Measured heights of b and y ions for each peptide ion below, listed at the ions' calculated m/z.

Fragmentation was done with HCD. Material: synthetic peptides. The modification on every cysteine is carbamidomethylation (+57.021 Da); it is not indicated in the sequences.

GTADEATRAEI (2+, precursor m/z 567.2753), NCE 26
132.102|240 y1, 159.076|380 b2, 230.114|40 b3, 261.145|80 y2, 332.182|60 y3, 345.140|220 b4, 401.688|70 b8^2+, 437.207|70 b9^2+,
452.722|20 y8^2+, 474.183|110 b5, 488.283|150 y4, 501.728|230 b10^2+, 538.765|30 y10^2+, 545.220|70 b6, 589.330|630 y5, 646.268|40 b7,
660.367|1000 y6, 789.410|680 y7, 802.369|210 b8, 873.406|320 b9, 904.437|970 y8, 975.474|660 y9, 1002.449|490 b10

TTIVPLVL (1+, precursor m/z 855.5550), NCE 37
132.102|138 y1, 203.103|1000 b2, 231.170|793 y2, 316.187|586 b3, 344.254|69 y3, 415.255|138 b4, 441.307|552 y4, 512.308|207 b5

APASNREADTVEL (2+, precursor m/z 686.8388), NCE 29
132.102|488 y1, 169.097|561 b2, 240.134|244 b3, 261.145|366 y2, 327.166|98 b4, 456.712|268 b9^2+, 461.261|73 y4, 507.236|951 b10^2+,
556.770|219 b11^2+, 597.310|146 b6, 621.291|634 b12^2+, 651.320|146 y12^2+, 726.353|171 b7, 797.390|146 b8, 912.417|634 b9, 932.468|122 y8,
1013.465|976 b10, 1112.533|1000 b11, 1133.543|122 y10, 1204.580|122 y11, 1241.576|268 b12

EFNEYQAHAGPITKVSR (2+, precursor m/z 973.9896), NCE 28
175.119|170 y1, 262.151|230 y2, 361.219|150 y3, 391.161|90 b3, 489.314|120 y4, 520.204|210 b4, 533.312|90 y10^2+, 590.362|170 y5,
632.860|90 y12^2+, 683.267|100 b5, 703.446|30 y6, 714.391|290 y13^2+, 778.913|50 y14^2+, 800.499|250 y7, 811.326|50 b6, 835.934|190 y15^2+,
857.520|1000 y8, 882.363|200 b7, 909.468|140 y16^2+, 928.557|930 y9, 1019.422|300 b8, 1065.616|800 y10, 1090.459|360 b9, 1136.653|510 y11,
1147.480|120 b10, 1264.712|260 y12, 1357.617|30 b12, 1427.775|50 y13